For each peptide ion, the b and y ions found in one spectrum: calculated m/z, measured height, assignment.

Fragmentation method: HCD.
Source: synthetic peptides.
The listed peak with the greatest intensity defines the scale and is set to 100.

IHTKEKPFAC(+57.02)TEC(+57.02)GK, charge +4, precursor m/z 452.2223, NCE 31
- 147.113: 16% [y(1)]
- 182.586: 3% [y(3)(2+)]
- 204.134: 35% [y(2)]
- 251.150: 74% [b(2)]
- 297.631: 4% [y(5)(2+)]
- 305.171: 3% [b(5)(2+)]
- 351.534: 5% [b(9)(3+)]
- 352.198: 12% [b(3)]
- 364.165: 100% [y(3)]
- 369.219: 4% [b(6)(2+)]
- 377.647: 6% [y(6)(2+)]
- 404.878: 5% [b(10)(3+)]
- 491.279: 12% [b(8)(2+)]
- 493.208: 56% [y(4)]
- 526.798: 36% [b(9)(2+)]
- 564.933: 7% [y(14)(3+)]
- 594.255: 72% [y(5)]
- 606.813: 14% [b(10)(2+)]
- 609.336: 3% [b(5)]
- 657.337: 4% [b(11)(2+)]
- 737.430: 3% [b(6)]
- 754.286: 16% [y(6)]
- 825.323: 5% [y(7)]
- 1069.444: 2% [y(9)]

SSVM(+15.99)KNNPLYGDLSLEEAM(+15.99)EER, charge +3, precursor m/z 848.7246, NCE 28
- 175.119: 32% [y(1)]
- 304.162: 19% [y(2)]
- 389.182: 16% [b(7)(2+)]
- 421.175: 17% [b(4)]
- 433.204: 15% [y(3)]
- 437.708: 37% [b(8)(2+)]
- 494.250: 21% [b(9)(2+)]
- 575.782: 19% [b(10)(2+)]
- 580.240: 15% [y(4)]
- 651.277: 28% [y(5)]
- 661.806: 22% [b(12)(2+)]
- 663.313: 10% [b(6)]
- 761.864: 10% [b(14)(2+)]
- 777.356: 51% [b(7)]
- 779.341: 11% [y(13)(2+)]
- 780.319: 63% [y(6)]
- 818.406: 9% [b(15)(2+)]
- 909.362: 99% [y(7)]
- 987.493: 41% [b(9)]
- 1022.446: 59% [y(8)]
- 1109.478: 100% [y(9)]
- 1150.556: 16% [b(10)]
- 1222.562: 17% [y(10)]
- 1322.604: 19% [b(12)]
- 1337.589: 11% [y(11)]
- 1394.610: 54% [y(12)]
- 1557.674: 35% [y(13)]

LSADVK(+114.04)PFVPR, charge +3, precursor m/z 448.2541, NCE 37
- 175.119: 6% [y(1)]
- 201.123: 8% [b(2)]
- 272.172: 18% [y(2)]
- 308.184: 5% [y(5)(2+)]
- 371.240: 9% [y(3)]
- 387.187: 8% [b(4)]
- 429.253: 3% [y(6)(2+)]
- 486.256: 2% [b(5)]
- 518.309: 18% [y(4)]
- 615.361: 100% [y(5)]
- 857.499: 8% [y(6)]
- 956.568: 2% [y(7)]
- 1071.583: 2% [b(9)]

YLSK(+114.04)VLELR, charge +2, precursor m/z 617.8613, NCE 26
- 175.119: 8% [y(1)]
- 277.155: 28% [b(2)]
- 288.203: 23% [y(2)]
- 364.187: 5% [b(3)]
- 417.246: 20% [y(3)]
- 436.272: 5% [y(6)(2+)]
- 479.788: 59% [y(7)(2+)]
- 530.330: 26% [y(4)]
- 536.330: 19% [y(8)(2+)]
- 606.325: 8% [b(4)]
- 629.398: 34% [y(5)]
- 705.393: 10% [b(5)]
- 818.477: 9% [b(6)]
- 871.536: 15% [y(6)]
- 947.520: 6% [b(7)]
- 958.568: 100% [y(7)]
- 1060.604: 4% [b(8)]
- 1071.652: 4% [y(8)]

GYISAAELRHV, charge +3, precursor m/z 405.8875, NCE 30
- 118.086: 6% [y(1)]
- 221.092: 39% [b(2)]
- 255.145: 16% [y(2)]
- 262.669: 7% [y(4)(2+)]
- 327.190: 9% [y(5)(2+)]
- 334.176: 3% [b(3)]
- 362.709: 53% [y(6)(2+)]
- 398.227: 50% [y(7)(2+)]
- 411.246: 20% [y(3)]
- 441.743: 100% [y(8)(2+)]
- 498.285: 24% [y(9)(2+)]
- 524.330: 52% [y(4)]
- 653.373: 50% [y(5)]
- 724.410: 85% [y(6)]
- 795.447: 49% [y(7)]
- 882.479: 59% [y(8)]

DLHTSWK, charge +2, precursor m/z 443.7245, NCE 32
- 147.113: 41% [y(1)]
- 229.118: 5% [b(2)]
- 329.669: 100% [y(5)(2+)]
- 333.192: 22% [y(2)]
- 366.177: 37% [b(3)]
- 386.211: 15% [y(6)(2+)]
- 420.224: 26% [y(3)]
- 467.225: 13% [b(4)]
- 521.272: 61% [y(4)]
- 554.257: 8% [b(5)]
- 658.331: 44% [y(5)]
- 740.336: 4% [b(6)]

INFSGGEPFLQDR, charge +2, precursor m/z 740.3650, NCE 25
- 175.119: 5% [y(1)]
- 228.134: 58% [b(2)]
- 290.146: 7% [y(2)]
- 375.203: 20% [b(3)]
- 388.208: 3% [y(6)(2+)]
- 418.204: 10% [y(3)]
- 462.235: 8% [b(4)]
- 509.751: 2% [y(9)(2+)]
- 519.256: 3% [b(5)]
- 531.289: 6% [y(4)]
- 553.267: 3% [y(10)(2+)]
- 576.278: 2% [b(6)]
- 626.801: 23% [y(11)(2+)]
- 678.357: 2% [y(5)]
- 683.823: 8% [y(12)(2+)]
- 705.320: 14% [b(7)]
- 775.410: 100% [y(6)]
- 904.452: 8% [y(7)]
- 949.441: 2% [b(9)]
- 961.474: 19% [y(8)]
- 1018.495: 54% [y(9)]
- 1062.526: 3% [b(10)]
- 1105.527: 68% [y(10)]
- 1190.584: 1% [b(11)]
- 1252.596: 44% [y(11)]
- 1366.639: 4% [y(12)]

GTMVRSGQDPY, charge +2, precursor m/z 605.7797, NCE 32
- 159.076: 7% [b(2)]
- 182.081: 17% [y(1)]
- 279.134: 100% [y(2)]
- 290.117: 2% [b(3)]
- 394.161: 8% [y(3)]
- 466.716: 1% [b(9)(2+)]
- 515.243: 2% [b(10)(2+)]
- 545.286: 8% [b(5)]
- 689.340: 2% [b(7)]
- 817.398: 20% [b(8)]
- 822.374: 9% [y(7)]
- 921.442: 7% [y(8)]
- 932.425: 82% [b(9)]
- 1052.483: 7% [y(9)]